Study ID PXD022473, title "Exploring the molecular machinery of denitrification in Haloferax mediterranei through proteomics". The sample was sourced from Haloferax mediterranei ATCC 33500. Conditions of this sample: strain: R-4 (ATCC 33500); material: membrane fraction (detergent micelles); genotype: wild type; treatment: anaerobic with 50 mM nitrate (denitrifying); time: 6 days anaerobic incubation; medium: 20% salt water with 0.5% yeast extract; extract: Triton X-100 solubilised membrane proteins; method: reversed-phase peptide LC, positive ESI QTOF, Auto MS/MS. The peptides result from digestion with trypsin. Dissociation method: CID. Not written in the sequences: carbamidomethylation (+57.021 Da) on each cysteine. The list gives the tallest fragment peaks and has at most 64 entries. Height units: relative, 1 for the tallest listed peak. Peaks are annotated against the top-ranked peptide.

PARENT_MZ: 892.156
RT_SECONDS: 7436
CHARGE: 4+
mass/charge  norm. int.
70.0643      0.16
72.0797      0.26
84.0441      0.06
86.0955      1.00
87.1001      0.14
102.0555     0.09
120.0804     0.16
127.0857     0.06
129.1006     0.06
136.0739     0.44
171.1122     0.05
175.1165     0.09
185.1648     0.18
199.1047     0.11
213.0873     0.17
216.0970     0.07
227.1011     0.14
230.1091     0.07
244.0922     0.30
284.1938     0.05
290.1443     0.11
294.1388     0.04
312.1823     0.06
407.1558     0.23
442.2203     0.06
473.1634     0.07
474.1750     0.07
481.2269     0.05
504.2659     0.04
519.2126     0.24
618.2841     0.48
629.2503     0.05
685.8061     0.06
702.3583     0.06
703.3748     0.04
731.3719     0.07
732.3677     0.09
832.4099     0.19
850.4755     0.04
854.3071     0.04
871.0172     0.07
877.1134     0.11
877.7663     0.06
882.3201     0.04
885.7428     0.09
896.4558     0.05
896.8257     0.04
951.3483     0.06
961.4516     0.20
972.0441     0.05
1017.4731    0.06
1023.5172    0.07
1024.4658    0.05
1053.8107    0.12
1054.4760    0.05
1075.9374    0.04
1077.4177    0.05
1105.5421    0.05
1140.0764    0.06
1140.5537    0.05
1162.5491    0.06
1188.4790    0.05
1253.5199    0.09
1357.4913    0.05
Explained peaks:
  175.1165 y1
  290.1443 y2
  519.2126 y4
  618.2841 y5
  731.3719 y6
  832.4099 y7
  961.4516 y8
  481.2269 y8²⁺
  1023.5172 y17²⁺
  1162.5491 y19²⁺
  1053.8107 y26³⁺
  244.0922 b2
  407.1558 b3
  1357.4913 b11
  1253.5199 b20²⁺
  1188.4790 b19-NH3²⁺
  216.0970 a2
  199.1047 PE-CO internal
  227.1011 PE internal
  70.0643 immonium P
  72.0797 immonium V
  84.0441 immonium E-H2O
  86.0955 immonium L/I
  102.0555 immonium E
  120.0804 immonium F
  136.0739 immonium Y
  87.1001 immonium L/I iso1
Shortlist: {"NEYPEMDESFDYPVFHYTQLVETLVNDDR": "90%"}
PTMs: none | Chemical formula: C159H225N37O55S | Monoisotopic mass: 3564.5667 Da | Explained intensity: 68% | Backbone bonds with an ion: 13 of 28 | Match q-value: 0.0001 | Source protein: 4Fe-4S dicluster domain-containing protein (hdrD, I3R150) | Species: Haloferax mediterranei | Neutral mass: 3564.595 Da